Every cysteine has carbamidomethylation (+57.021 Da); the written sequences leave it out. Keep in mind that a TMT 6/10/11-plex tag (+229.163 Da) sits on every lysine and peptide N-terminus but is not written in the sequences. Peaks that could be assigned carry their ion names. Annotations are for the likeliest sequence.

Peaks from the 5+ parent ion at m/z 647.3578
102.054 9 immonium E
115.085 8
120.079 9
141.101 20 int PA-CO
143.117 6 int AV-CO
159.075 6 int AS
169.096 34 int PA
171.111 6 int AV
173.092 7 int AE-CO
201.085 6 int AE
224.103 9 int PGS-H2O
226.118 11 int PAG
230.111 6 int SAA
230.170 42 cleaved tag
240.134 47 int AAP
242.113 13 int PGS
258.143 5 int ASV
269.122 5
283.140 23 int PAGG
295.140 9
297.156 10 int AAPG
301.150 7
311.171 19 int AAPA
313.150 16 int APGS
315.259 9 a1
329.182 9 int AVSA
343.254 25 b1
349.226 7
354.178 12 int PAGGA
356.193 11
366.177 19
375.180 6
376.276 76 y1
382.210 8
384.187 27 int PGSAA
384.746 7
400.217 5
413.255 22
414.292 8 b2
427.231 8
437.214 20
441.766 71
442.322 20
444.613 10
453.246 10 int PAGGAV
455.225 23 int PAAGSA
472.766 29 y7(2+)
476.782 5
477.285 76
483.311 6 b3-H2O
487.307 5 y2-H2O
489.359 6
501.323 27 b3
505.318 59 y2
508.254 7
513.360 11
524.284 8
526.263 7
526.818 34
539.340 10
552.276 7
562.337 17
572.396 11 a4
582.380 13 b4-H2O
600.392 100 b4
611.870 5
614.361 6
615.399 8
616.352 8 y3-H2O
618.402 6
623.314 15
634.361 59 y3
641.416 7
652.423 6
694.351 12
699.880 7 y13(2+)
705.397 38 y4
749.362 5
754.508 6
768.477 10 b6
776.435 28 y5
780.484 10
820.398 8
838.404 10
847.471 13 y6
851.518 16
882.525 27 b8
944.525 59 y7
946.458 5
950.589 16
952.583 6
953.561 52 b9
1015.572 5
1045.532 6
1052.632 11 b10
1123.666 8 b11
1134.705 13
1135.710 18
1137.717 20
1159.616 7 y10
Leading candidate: LASVPAGGAVAVSAAPGSAAPAAGSAPAAAEEK (confidence 99%)
Mods: only the fixed ones
Formula: C135[13C]8H236N36[15N]2O46
Calculated mass: 3231.7505 Da
Backbone bonds with an ion: 18 of 32
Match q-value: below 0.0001

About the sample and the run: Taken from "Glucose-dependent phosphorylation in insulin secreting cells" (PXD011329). Organism: Rattus norvegicus. Recorded for this sample: strain: INS-1E; material: cell lysate; medium: Krebs-Ringer bicarbonate HEPES buffer; multiplexed conditions: high glucose 16.7 mM and low glucose 2.5 mM at 5, 30 and 60 min. Enzyme: trypsin. Mass spectrometer used: LTQ Orbitrap Elite.